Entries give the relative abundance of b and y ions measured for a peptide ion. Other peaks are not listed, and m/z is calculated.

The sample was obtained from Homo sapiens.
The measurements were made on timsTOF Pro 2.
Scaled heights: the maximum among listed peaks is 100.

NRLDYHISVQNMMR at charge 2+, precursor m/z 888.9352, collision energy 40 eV
271.1513	98	b2
499.2623	100	b4
662.3256	86	b5
1115.5448	25	y9
1278.6082	43	y10
1506.7192	34	y12

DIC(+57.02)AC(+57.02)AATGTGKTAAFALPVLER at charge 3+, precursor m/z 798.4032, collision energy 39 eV
389.1489	91	b3
417.2456	15	y3
460.1860	30	b4
516.3140	39	y4
594.3428	35	y11^2
613.3668	100	y5
691.2538	58	b6
725.3267	59	b15^2
726.4509	14	y6
737.4248	14	y14^2
762.2909	34	b7
797.4880	49	y7
816.4594	72	y16^2
851.9780	14	y17^2
863.3386	31	b8
887.4965	70	y18^2
944.5564	15	y8
967.5118	28	y19^2
1003.0304	96	y20^2
1015.5935	55	y9
1083.0458	14	y21^2
1086.6306	78	y10
1187.6783	18	y11
1315.7732	58	y12
1372.7947	35	y13
1449.6461	51	b15
1530.8639	30	y15

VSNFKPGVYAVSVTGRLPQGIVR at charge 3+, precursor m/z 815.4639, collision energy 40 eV
301.1506	43	b3
444.2929	47	y4
448.2191	42	b4
532.2822	24	b10^2
576.3140	16	b5
641.8831	7	y12^2
808.4676	30	y15^2
886.5125	25	y17^2
888.4938	18	b17^2
935.0389	100	y18^2
937.0201	39	b18^2
999.0864	10	y19^2
1072.6206	29	y20^2
1135.6365	42	b22^2

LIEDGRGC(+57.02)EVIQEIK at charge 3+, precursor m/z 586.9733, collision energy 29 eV
389.2395	46	y3
517.2980	78	y4
621.8110	100	b11^2
630.3821	19	y5
644.8375	19	y11^2
702.3510	87	y12^2
729.4505	50	y6
766.8723	52	y13^2
1030.4623	20	b9